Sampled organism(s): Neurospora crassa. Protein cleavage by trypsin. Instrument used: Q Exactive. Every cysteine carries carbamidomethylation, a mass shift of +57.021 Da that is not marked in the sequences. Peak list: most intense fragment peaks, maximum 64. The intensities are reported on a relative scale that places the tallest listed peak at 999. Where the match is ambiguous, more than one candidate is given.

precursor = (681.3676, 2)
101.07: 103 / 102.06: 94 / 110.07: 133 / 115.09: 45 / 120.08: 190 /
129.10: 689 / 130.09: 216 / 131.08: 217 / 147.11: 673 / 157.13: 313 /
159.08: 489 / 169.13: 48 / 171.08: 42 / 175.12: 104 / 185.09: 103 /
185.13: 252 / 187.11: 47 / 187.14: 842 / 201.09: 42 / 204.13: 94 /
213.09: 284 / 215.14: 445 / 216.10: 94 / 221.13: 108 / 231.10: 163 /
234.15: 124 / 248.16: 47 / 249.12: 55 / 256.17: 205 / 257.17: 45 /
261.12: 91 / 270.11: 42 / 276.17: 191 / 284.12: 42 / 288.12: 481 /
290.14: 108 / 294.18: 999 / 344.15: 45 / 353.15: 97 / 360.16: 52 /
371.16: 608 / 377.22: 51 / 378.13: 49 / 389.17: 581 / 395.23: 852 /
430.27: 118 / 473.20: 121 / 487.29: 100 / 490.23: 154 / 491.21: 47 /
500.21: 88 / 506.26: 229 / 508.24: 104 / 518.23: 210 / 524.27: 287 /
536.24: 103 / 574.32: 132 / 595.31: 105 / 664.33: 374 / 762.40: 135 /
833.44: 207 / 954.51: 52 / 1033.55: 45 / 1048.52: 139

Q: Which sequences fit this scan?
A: TIVSQASTSGPVSK
Certainty: very high
Other candidates: none in contention

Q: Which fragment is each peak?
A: 187.14 a2; 129.10 y1-18; 147.11 y1; 215.14 b2; 130.09 y1-17; 833.44 y9; 1048.52 y11; 762.40 y8; 574.32 y6; 234.15 y2; 430.27 y4; 101.07 imm(Q); 487.29 y5

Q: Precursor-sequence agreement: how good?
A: We calculate m/z 681.3672, so the error is +0.6 ppm.

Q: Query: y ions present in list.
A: y1, y2, y4, y5, y6, y8, y9 and y11.

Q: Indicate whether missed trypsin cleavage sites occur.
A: None were missed.